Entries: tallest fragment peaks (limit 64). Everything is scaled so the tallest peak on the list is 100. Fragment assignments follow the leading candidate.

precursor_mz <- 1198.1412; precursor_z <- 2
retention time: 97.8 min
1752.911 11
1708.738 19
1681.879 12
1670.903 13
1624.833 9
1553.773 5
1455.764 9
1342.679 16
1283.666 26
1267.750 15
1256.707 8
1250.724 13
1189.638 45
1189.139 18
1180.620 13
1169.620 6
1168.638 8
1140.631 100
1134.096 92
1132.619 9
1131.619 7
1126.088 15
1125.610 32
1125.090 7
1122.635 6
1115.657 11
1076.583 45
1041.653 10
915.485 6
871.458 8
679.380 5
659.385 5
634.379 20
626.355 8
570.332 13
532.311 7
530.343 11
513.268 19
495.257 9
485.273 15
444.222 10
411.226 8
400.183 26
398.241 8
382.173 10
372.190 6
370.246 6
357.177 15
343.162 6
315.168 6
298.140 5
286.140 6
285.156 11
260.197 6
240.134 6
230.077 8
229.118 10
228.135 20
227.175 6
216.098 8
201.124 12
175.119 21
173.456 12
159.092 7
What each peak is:
- 228.135: GGL internal
- 230.077: b3
- 285.156: GGLG internal
- 315.168: a4
- 343.162: b4
- 357.177: ENI internal
- 372.190: a5
- 382.173: b5-H2O
- 400.183: b5
- 485.273: a6
- 495.257: b6-H2O
- 513.268: b6
- 530.343: y4
- 626.355: b7
- 659.385: y5
- 679.380: b8-H2O
- 1041.653: y8
- 1125.090: b22^2
- 1131.619: y22-H2O^2
- 1140.631: y22^2
- 1189.139: prec-H2O^2
- 1189.638: prec-NH3^2
- 1250.724: y10-NH3
- 1267.750: y10
- 1681.879: y15-NH3
- 1752.911: y16-NH3
Top candidate: DGGLGIIAGGGMEPELLRENIRK
Estimated confidence: 99%
Formula: C102H175N31O33S | Calculated monoisotopic mass: 2394.2689 Da | Precursor mass error: -0.5 ppm | Explained intensity: 44% | Bond coverage: 11 of 22 | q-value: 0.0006 | Protein match: Putative enoyl-[acyl-carrier-protein] reductase II (fabI, D5RC53) | Residues: 36-58 | Neutral mass: 2394.268 Da | Residues the ladder does not order: A8-E13, P14-E15, L16-R18, N20-R22

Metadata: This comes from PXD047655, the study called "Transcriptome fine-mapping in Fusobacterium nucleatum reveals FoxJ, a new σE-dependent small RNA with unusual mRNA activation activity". Biological source: Fusobacterium nucleatum subsp. nucleatum ATCC 23726. Conditions of this sample: strain: ATCC 23726; material: cells; genome: NZ_CP028109.1. The sample was digested using trypsin. Peptides were fragmented with HCD and the spectra were recorded on Orbitrap Fusion.